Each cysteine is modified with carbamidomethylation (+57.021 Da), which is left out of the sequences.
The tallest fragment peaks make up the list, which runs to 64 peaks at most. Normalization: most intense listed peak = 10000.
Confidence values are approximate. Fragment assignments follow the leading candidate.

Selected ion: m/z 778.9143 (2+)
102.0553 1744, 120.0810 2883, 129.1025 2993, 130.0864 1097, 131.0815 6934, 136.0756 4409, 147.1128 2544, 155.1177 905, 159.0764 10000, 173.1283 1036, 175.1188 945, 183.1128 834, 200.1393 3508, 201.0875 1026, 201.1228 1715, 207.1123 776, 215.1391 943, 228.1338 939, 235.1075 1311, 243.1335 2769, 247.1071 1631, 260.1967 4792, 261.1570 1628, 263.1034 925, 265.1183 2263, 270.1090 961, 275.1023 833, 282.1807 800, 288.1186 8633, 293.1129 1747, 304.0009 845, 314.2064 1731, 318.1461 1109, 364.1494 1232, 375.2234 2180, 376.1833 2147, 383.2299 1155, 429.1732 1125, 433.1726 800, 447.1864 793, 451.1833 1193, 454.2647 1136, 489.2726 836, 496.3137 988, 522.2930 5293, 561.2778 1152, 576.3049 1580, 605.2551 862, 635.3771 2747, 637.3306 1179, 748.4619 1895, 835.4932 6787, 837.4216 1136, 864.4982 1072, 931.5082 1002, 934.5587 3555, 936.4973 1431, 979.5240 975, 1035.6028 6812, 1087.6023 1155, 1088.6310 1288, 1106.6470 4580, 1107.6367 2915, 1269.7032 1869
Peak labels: 102.0553 (immonium E); 120.0810 (immonium F); 129.1025 (y1-H2O); 130.0864 (y1-NH3); 131.0815 (a2); 136.0756 (immonium Y); 147.1128 (y1); 159.0764 (b2); 173.1283 (TV-CO internal); 183.1128 (TV-H2O internal); 201.0875 (AE internal); 201.1228 (TV internal); 207.1123 (YA-CO internal); 235.1075 (YA internal); 260.1967 (y2); 263.1034 (FD internal); 265.1183 (EY-CO internal); 270.1090 (b3-H2O); 275.1023 (EY-H2O internal); 288.1186 (b3); 293.1129 (EY internal); 314.2064 (SLI internal); 364.1494 (AEY internal); 375.2234 (y3); 433.1726 (b4-H2O); 451.1833 (b4); 489.2726 (LIFD internal); 522.2930 (y4); 605.2551 (b6-H2O); 635.3771 (y5); 748.4619 (y6); 835.4932 (y7); 934.5587 (y8); 1035.6028 (y9); 1088.6310 (y10-H2O); 1106.6470 (y10); 1269.7032 (y11)
Likeliest peptide: SAEYATVSLIFDIK
Est. probability: 0.99
Other contenders: n/a
Chemical formula: C72H113N15O23
Error: +0.4 ppm
Bond coverage: 12 of 13
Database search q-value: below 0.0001
Precursor neutral mass: 1555.814 Da
Residues whose order the peaks leave open: S1-A2

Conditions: The sample analysed here came from Helicobacter cinaedi CCUG 18818 = ATCC BAA-847. Conditions of this sample: strain: ATCC BAA-847. The protein sample was treated with trypsin for digestion. Recorded on Q Exactive HF.